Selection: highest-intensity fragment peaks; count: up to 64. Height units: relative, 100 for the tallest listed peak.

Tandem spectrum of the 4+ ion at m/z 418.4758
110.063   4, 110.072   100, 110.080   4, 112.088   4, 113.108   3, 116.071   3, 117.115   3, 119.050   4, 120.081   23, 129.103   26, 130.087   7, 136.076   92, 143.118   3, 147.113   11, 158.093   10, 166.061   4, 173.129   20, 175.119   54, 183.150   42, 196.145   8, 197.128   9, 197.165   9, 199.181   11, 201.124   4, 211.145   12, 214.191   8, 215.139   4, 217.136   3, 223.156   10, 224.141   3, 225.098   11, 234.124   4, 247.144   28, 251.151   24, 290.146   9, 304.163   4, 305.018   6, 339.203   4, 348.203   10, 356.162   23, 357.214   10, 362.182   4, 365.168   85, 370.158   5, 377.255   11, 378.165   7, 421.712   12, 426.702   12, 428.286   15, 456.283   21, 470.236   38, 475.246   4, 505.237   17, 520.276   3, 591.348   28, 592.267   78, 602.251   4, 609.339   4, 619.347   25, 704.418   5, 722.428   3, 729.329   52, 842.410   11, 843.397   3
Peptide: KIDVYLPLHSSQDR (confident, 99%)
Calculated monoisotopic mass: 1669.8788 Da
Intensity explained: 75%
Protein's organism: Homo sapiens
Fragment assignments:
* 110.072 = immonium H
* 112.088 = immonium R-17
* 136.076 = immonium Y
* 158.093 = y1-17
* 175.119 = y1
* 183.150 = LP-28 internal
* 211.145 = LP internal
* 214.191 = a2
* 223.156 = LH-28 internal
* 225.098 = HS internal
* 251.151 = LH internal
* 290.146 = y2
* 339.203 = b3-18
* 348.203 = PLH internal
* 356.162 = y6-18^2
* 357.214 = b3
* 365.168 = y6^2
* 378.165 = DVY internal
* 421.712 = y7^2
* 428.286 = a4
* 456.283 = b4
* 470.236 = y8^2
* 505.237 = y4
* 591.348 = a5
* 592.267 = y5
* 619.347 = b5
* 729.329 = y6
* 842.410 = y7

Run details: The sample material stems from Homo sapiens. Recorded for this sample: material: kidney tissue; method: LC-MS/MS, Q Exactive HF. Proteolysis: trypsin. Precursors were fragmented using HCD.